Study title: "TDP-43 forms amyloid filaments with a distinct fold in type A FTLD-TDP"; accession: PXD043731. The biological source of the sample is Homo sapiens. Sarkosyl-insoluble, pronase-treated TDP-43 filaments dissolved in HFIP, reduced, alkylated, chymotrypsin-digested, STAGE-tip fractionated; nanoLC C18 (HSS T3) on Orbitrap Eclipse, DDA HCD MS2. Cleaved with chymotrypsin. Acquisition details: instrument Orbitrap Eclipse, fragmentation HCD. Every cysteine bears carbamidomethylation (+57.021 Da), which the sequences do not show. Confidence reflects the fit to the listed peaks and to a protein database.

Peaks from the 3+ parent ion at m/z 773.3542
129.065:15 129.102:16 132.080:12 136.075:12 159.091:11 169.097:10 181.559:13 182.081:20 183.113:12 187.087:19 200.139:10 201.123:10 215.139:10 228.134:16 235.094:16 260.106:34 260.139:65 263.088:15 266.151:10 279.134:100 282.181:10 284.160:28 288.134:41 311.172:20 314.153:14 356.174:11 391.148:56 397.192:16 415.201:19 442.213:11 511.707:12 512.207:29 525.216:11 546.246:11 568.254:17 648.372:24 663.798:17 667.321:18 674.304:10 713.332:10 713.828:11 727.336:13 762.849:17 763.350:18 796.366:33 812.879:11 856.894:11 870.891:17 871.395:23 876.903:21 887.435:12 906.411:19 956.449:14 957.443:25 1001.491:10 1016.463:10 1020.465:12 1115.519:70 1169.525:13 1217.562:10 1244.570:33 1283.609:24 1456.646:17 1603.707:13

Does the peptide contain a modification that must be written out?
The answer is no.

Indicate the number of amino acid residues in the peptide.
20 residues.

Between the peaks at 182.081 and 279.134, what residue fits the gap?
The separation is 97.053, consistent with proline (P) at residue mass 97.053.

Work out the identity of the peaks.
y_1 182.081
y_2 279.134
b_2 288.134
b_7 887.435
b_8 1001.491
b_10 1115.519
b_11 1244.570
b_13 1456.646
b_14 1603.707
b_15(2+) 870.891
b_16(2+) 906.411
b_18(2+) 1020.465
a_2 260.139
int(FHA) 356.174
int(WVE) 415.201
int(PDFHA) 568.254
int(PDFHAV) 667.321
immonium Y 136.075
immonium W 159.091
b_15(2+) isotope 871.395

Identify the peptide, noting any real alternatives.
TWVERSQNGGEPDFHAVEPY (99%)

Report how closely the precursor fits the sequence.
That is an error of +0.3 ppm, since the calculated m/z is 773.3539.

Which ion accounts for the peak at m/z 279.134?
m/z 279.134, ion y_2, the last 2 residues (PY), charge 1+.

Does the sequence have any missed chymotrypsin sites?
2 (after W2 and F14).